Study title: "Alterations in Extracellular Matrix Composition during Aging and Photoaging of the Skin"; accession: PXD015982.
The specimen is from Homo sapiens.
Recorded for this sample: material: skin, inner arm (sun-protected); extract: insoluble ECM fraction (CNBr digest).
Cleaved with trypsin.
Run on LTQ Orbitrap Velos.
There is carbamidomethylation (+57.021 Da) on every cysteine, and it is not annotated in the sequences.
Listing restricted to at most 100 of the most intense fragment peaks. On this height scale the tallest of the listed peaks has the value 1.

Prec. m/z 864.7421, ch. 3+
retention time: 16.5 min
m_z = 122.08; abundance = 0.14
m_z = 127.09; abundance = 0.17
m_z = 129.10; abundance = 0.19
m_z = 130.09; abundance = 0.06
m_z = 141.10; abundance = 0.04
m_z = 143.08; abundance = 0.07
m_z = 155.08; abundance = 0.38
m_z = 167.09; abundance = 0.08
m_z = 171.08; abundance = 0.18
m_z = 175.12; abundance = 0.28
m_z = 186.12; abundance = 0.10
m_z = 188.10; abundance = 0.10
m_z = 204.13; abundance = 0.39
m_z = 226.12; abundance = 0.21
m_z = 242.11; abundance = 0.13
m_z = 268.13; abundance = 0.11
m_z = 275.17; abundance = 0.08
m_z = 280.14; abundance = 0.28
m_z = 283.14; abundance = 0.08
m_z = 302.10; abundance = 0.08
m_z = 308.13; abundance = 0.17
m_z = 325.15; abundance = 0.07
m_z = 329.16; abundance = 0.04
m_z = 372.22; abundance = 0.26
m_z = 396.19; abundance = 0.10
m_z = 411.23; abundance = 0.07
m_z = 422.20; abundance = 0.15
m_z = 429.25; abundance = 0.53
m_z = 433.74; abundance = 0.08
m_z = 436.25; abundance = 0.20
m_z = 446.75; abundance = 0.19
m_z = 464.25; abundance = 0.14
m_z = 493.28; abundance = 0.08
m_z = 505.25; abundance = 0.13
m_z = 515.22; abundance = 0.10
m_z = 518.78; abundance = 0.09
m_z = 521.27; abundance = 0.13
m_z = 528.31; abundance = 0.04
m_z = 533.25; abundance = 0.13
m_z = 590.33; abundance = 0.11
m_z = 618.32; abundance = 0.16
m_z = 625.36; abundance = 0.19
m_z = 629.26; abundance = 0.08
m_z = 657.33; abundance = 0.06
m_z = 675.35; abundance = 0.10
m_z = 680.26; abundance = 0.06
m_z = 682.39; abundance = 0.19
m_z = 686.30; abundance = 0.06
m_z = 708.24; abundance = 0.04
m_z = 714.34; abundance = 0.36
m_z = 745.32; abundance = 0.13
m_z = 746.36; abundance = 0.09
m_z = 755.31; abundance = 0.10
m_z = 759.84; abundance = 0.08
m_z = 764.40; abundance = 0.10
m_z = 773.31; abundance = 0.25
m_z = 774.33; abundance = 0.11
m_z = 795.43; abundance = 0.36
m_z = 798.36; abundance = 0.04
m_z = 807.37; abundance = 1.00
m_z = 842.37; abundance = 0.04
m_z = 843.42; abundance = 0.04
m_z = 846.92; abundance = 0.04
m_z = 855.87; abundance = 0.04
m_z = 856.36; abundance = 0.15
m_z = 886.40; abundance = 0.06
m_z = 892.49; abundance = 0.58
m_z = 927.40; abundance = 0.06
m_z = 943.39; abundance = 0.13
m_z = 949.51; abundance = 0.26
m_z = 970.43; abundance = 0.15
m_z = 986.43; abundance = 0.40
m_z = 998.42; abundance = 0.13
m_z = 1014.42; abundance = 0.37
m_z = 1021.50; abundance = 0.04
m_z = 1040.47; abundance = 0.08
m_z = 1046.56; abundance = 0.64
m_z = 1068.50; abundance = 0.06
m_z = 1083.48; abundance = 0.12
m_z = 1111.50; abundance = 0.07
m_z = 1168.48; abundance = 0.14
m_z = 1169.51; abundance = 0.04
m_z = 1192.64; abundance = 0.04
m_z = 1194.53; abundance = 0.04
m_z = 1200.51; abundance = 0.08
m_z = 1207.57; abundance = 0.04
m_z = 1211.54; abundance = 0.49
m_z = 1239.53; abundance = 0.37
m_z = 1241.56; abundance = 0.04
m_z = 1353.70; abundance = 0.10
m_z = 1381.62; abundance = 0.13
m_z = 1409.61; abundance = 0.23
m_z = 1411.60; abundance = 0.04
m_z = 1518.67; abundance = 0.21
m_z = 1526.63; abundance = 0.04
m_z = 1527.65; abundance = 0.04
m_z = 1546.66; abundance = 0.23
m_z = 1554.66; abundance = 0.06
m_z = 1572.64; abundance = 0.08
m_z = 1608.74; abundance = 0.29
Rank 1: GDRGENGSP(+15.99)GAPGAP(+15.99)GHPGPP(+15.99)GPVGPAGK (prob. 60%) / GDRGENGSPGAP(+15.99)GAP(+15.99)GHPGPP(+15.99)GPVGPAGK (prob. 10%) / another sequence or form (prob. 30%)
Neutral mass: 2591.204 Da
Assignments (top candidate):
y2 204.13
y3 275.17
y4 372.22
y5 429.25
y6 528.31
y7 625.36
y8 682.39
y9 795.43
y10 892.49
y10(2+) 446.75
y11 949.51
y12 1046.56
y15 1353.70
b3 329.16
b5 515.22
b6 629.26
b8 773.31
b10 943.39
b11 1014.42
b13 1168.48
b14 1239.53
b16 1409.61
b17 1546.66
y1-18 129.10
y1-17 130.09
y2-18 186.12
b8-18 755.31
b19-17(2+) 842.37
a8 745.32
a11 986.43
a14 1211.54
a17 1518.67
int GAP 226.12
int P(+15.99)GA 242.11
int GPP(+15.99) 268.13
int GAPG 283.14
int P(+15.99)GH 308.13
int GPP(+15.99)G 325.15
int P(+15.99)GAPG 396.19
int PP(+15.99)GPV 464.25
int PP(+15.99)GPVG 521.27
int PGAP(+15.99)GH 533.25